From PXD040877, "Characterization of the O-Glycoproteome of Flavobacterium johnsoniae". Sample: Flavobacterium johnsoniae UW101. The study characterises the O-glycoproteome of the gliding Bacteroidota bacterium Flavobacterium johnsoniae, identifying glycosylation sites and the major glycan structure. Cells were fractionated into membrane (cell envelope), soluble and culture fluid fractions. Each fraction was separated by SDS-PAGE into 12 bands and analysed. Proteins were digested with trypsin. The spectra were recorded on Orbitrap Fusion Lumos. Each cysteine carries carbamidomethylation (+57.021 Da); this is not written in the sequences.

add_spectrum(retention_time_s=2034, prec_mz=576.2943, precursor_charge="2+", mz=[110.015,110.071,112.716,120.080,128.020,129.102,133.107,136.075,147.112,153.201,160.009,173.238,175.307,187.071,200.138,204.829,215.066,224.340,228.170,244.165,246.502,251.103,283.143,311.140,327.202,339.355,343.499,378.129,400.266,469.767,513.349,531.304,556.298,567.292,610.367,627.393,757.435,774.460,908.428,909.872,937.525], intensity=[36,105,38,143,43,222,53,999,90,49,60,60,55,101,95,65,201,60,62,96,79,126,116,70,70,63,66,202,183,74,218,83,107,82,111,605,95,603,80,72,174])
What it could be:
- (ac)-GDYFNIRPK [85%]
Chemical formula: C53H78N14O15 | Theoretical neutral mass: 1150.5771 Da | Explained intensity: 76% | Protein match: Hypothetical lipoprotein (Fjoh_1874, A5FIR7) | Position in protein: 244-252 | Order taken from the database: G1-D2
Marked peaks: 147.112 = y1+; 244.165 = y2+; 400.266 = y3+; 513.349 = y4+; 627.393 = y5+; 774.460 = y6+; 937.525 = y7+; 215.066 = b2+; 378.129 = b3+; 908.428 = b7+; 129.102 = y1-H2O+; 610.367 = y5-NH3+; 757.435 = y6-NH3+; 187.071 = a2+; 567.292 = prec-H2O++; 283.143 = int(YF-CO); 311.140 = int(YF); 531.304 = int(FNIR); 120.080 = imm. F; 136.075 = imm. Y